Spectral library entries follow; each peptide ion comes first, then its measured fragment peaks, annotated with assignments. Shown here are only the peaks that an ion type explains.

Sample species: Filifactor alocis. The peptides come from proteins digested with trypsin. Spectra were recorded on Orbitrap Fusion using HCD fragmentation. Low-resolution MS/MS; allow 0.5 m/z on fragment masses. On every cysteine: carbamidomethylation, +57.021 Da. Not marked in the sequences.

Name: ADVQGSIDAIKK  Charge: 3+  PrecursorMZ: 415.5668
147.1	31	y1
187.1	100	b2
275.1	21	y2
459.2	22	y4
574.3	32	y5
575.4	11	y5 M+1
687.4	10	y6
831.4	29	y8
832.4	17	y8 M+1
ID confidence: 0.99

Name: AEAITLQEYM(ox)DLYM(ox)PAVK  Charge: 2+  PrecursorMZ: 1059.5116
201.0	38	b2
272.1	76	b3
357.1	25	a4
414.2	100	y4
415.2	20	y4 M+1
468.1	46	b5-H2O
561.2	31	y5
581.3	17	b6-H2O
724.3	29	y6
817.1	14	y13++
837.3	15	y7
952.3	21	y8
1050.8	25	precursor-H2O++
1051.5	15	precursor-NH3++
1262.4	27	y10
1263.6	21	y10 M+1
1391.6	16	y11
1519.6	14	y12
1520.5	14	y12 M+1
ID confidence: 0.99

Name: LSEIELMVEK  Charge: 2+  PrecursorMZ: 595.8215
147.0	36	y1
173.1	78	a2
183.1	27	b2-H2O
201.1	52	b2
276.2	44	y2
311.9	65	b3-H2O
357.2	36	y3-H2O
375.3	58	y3
506.1	43	y4
619.3	27	y5
748.3	82	y6
749.4	26	y6 M+1
861.4	92	y7
862.4	23	y7 M+1
990.4	90	y8
991.4	49	y8 M+1
1077.4	100	y9
1078.4	26	y9 M+1
ID confidence: 0.99

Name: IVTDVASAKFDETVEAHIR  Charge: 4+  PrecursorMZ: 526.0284
185.1	100	a2
213.1	46	b2
413.2	9	y7++
496.2	28	y4
558.4	24	y15+++
625.2	63	y5
626.2	21	y5 M+1
672.9	20	y11++
708.4	17	y12++
724.4	18	y6
752.0	58	y13++
778.5	16	y14-H2O++
787.5	66	y14++
825.4	21	y7
836.8	39	y15++
894.4	33	y16++
945.3	10	y17++
954.4	11	y8
1069.4	18	y9
1070.5	12	y9 M+1
1216.5	19	y10
1217.4	15	y10 M+1
ID confidence: 0.99

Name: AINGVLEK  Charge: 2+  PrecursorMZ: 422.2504
147.1	19	y1
157.1	100	a2
185.1	25	b2
258.1	10	y2-H2O
271.1	32	a3
276.2	13	y2
389.1	26	y3
390.1	7	y3 M+1
488.3	6	y4
545.3	13	y5
546.3	4	y5 M+1
642.3	11	y6-NH3
643.3	5	y6-NH3 M+1
659.3	41	y6
660.3	21	y6 M+1
ID confidence: 0.99